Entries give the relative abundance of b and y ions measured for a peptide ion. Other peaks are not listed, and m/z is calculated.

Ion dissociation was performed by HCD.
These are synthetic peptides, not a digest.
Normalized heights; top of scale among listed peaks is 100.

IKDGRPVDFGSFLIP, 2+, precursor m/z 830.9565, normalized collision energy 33
116.071	21	y1
229.155	12	y2
242.186	2	b2
357.213	3	b3
514.780	3	b9++
543.291	4	b10++
570.336	5	b5
586.807	26	b11++
660.341	80	b12++
716.883	100	b13++
766.457	4	b7
773.425	24	b14++
881.484	14	b8
1028.552	4	b9
1172.606	7	b11
1304.700	3	y12
1319.674	19	b12
1432.758	21	b13
1545.842	3	b14

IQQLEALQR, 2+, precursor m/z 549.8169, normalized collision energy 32
175.119	8	y1
242.150	38	b2
303.178	8	y2
365.216	1	y6++
370.208	13	b3
416.262	9	y3
483.293	2	b4
487.299	25	y4
493.275	2	y8++
616.341	34	y5
729.425	45	y6
857.484	100	y7
985.543	6	y8

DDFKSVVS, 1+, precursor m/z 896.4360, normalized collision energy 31
231.061	22	b2
378.130	37	b3
506.225	34	b4
519.314	26	y5
593.257	100	b5
666.382	10	y6
692.325	83	b6
791.393	49	b7

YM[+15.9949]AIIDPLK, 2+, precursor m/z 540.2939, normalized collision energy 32
147.113	18	y1
260.197	9	y2
311.106	34	b2
357.250	100	y3
382.143	27	b3
458.762	4	y8++
472.277	15	y4
495.227	10	b4
585.361	21	y5
608.311	2	b5
698.445	17	y6
723.338	5	b6
769.482	64	y7
916.517	6	y8

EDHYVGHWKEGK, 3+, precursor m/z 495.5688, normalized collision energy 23
147.113	11	y1
204.134	94	y2
245.077	17	b2
324.179	17	y5++
333.177	11	y3
382.136	28	b3
392.709	28	y6++
419.678	50	b7++
421.219	33	y7++
461.272	39	y4
470.754	44	y8++
552.285	100	y9++
576.765	22	b9++
620.815	83	y10++
641.286	89	b10++
647.351	100	y5
669.797	78	b11++
678.328	11	y11++
701.289	22	b6
838.348	22	b7

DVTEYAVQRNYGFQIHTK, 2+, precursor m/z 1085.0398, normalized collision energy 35
147.113	7	y1
215.103	29	b2
248.160	30	y2
316.150	22	b3
385.219	100	y3
445.193	24	b4
498.303	18	y4
608.256	10	b5
626.362	6	y5
679.293	17	b6
698.828	10	b12++
772.362	6	b13++
773.430	6	y6
778.362	6	b7
781.415	6	y13++
830.452	8	y7
862.947	12	y14++
892.934	6	b15++
961.463	22	b16++
977.992	8	y16++
993.515	11	y8
1011.987	17	b17++
1027.526	11	y17++
1062.521	7	b9
1107.558	5	y9
1176.564	8	b10
1339.628	7	b11
1671.776	5	b14

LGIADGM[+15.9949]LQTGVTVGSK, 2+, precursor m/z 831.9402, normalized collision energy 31
147.113	20	y1
171.113	26	b2
234.145	17	y2
284.197	55	b3
291.166	100	y3
355.234	12	b4
390.235	34	y4
470.261	16	b5
491.282	79	y5
590.351	10	y6
647.372	52	y7
674.318	13	b7
690.345	6	y14++
748.420	82	y8
775.398	3	y16++
787.402	6	b8
876.479	53	y9
989.563	47	y10
1016.508	3	b10
1136.598	10	y11
1172.598	4	b12
1193.620	34	y12
1308.646	35	y13
1379.683	19	y14